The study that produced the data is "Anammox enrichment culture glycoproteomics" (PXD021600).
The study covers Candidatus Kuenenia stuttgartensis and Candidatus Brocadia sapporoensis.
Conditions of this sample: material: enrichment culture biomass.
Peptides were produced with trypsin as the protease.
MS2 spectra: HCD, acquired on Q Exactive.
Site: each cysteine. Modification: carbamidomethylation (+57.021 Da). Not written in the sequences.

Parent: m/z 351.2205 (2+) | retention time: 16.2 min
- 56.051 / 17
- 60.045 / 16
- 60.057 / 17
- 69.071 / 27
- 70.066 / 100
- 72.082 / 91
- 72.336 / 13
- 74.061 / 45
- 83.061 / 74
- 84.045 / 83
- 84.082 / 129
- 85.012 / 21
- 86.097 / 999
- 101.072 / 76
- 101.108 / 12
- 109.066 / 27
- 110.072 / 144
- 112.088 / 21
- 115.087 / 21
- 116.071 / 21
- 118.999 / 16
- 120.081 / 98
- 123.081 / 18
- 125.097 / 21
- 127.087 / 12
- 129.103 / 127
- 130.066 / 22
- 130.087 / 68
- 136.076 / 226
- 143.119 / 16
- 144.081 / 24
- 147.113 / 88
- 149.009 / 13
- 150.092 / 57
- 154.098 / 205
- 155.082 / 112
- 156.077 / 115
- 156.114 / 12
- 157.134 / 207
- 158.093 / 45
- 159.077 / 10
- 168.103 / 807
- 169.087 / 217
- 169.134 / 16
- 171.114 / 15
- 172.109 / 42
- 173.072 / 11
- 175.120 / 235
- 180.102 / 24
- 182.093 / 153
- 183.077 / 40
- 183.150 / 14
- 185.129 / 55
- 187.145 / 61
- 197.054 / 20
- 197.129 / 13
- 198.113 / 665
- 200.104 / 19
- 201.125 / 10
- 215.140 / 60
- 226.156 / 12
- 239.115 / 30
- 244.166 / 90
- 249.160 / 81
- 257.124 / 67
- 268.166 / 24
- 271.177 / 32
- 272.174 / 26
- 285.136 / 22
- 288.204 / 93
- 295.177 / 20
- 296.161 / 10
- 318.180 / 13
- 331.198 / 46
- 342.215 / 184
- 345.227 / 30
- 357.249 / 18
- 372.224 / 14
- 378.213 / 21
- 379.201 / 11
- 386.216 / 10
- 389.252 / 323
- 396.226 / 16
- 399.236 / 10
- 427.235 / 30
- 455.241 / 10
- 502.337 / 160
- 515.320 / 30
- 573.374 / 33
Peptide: not identified